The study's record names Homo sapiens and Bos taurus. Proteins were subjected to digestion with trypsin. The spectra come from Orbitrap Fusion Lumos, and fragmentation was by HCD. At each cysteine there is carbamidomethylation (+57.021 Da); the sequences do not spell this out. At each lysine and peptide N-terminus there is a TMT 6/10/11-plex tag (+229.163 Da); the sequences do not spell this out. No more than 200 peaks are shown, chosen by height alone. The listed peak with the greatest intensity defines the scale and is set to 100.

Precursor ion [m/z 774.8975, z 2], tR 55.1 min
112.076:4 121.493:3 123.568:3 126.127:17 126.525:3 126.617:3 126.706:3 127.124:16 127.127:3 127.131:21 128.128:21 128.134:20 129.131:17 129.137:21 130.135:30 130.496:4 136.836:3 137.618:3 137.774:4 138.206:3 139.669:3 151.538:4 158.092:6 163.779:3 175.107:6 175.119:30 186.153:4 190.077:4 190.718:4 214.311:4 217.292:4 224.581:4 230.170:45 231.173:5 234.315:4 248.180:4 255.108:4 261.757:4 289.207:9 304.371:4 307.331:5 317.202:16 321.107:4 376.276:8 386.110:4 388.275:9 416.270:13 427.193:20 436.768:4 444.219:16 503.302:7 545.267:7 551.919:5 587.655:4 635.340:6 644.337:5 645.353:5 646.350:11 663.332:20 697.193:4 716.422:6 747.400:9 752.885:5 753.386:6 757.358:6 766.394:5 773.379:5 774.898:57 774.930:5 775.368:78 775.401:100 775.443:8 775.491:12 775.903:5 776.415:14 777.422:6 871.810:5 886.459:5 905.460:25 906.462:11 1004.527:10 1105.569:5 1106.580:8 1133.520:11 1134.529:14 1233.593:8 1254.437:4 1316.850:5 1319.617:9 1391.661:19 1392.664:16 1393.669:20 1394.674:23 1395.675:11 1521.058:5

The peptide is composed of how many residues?
The peptide has 12 residues.

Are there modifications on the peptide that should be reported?
No, none.

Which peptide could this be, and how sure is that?
1. SVSCIEVTPGDR (99%)

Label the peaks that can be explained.
175.119: y1, 444.219: y4, 545.267: y5, 644.337: y6, 886.459: y8, 1133.520: y10, 317.202: b1, 416.270: b2, 503.302: b3, 663.332: b4, 905.460: b6, 1004.527: b7, 1105.569: b8, 158.092: y1-NH3, 427.193: y4-NH3, 289.207: a1, 388.275: a2, 635.340: a4, 774.898: precursor++, 230.170: whole tag, 126.127: reporter, 127.124: reporter, 127.127: reporter, 127.131: reporter, 128.128: reporter, 128.134: reporter, 129.131: reporter, 129.137: reporter, 130.135: reporter, 231.173: whole tag iso1, 775.401: precursor++ iso1, 775.903: precursor++ iso2, 906.462: b6 iso1, 1134.529: y10 iso1

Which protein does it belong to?
Hematopoietic SH2 domain-containing protein (HSH2D, Q96JZ2, Homo sapiens), residues 296 to 307.